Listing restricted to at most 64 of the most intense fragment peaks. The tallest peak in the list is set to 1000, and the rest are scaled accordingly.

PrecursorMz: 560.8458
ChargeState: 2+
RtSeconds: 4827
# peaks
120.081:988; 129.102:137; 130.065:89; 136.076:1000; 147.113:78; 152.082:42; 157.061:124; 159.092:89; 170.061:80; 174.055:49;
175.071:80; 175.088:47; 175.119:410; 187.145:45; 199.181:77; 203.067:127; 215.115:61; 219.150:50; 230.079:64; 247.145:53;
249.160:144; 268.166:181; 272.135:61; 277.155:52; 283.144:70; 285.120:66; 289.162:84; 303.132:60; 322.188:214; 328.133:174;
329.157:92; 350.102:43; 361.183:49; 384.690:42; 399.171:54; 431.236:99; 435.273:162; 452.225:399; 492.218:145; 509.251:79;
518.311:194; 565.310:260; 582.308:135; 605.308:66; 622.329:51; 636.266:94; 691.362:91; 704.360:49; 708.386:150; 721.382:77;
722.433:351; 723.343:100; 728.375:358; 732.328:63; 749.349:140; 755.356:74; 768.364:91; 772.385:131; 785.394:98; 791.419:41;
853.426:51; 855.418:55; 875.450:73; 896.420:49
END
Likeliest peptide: ATLLPSIIHR
P(correct): 60%
Not ruled out: something else [40%]
Observed mass: 1119.677 Da
Peak annotations: 175.119 y1; 722.433 y6; 268.166 b3-H2O

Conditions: Material from Bombyx mori was analysed. Sample details: material: whole animal; time: egg, freshly laid (white); stage: egg. Cleaved with trypsin. Instrument used: Orbitrap Exploris 480. Fragmentation used: HCD.